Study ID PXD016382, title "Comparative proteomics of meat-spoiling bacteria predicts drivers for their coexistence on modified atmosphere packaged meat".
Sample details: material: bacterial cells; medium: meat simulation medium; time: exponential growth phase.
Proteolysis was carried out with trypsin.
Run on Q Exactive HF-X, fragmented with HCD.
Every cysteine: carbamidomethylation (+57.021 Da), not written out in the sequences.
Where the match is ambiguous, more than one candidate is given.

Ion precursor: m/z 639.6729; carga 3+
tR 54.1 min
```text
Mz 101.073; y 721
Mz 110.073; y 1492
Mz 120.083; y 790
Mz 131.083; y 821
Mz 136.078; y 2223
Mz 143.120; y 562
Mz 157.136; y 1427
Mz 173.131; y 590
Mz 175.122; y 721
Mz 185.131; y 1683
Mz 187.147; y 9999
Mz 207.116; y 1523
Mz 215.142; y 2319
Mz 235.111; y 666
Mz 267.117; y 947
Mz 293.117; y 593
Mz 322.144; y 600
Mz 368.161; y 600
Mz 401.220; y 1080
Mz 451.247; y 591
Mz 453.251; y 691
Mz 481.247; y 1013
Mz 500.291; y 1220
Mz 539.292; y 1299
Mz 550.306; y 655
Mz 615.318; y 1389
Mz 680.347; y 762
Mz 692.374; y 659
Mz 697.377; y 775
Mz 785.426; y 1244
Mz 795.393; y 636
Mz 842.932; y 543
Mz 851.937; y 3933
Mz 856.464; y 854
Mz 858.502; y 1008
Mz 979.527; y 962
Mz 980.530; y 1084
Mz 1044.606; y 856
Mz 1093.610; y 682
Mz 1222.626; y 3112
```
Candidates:
#1 TILTEHPEAEVFVFER | strong
Theoretical neutral mass: 1915.9680 Da | Mass error: +15.1 ppm | Bond coverage: 7 of 15 | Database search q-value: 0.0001 | Taxon: Carnobacterium maltaromaticum | Neutral mass: 1915.997 Da | Residues the ladder does not order: T1-I2, T4-E5, P7-V11, V13-E15
Fragment ions: 110.073 H immonium, 120.083 F immonium, 175.122 y1, 187.147 a2, 215.142 b2, 368.161 internal TEH, 481.247 internal LTEH, 550.306 y4, 680.347 y11(2+), 697.377 y5, 795.393 y13(2+), 842.932 y14-H2O(2+), 851.937 y14(2+), 1222.626 y10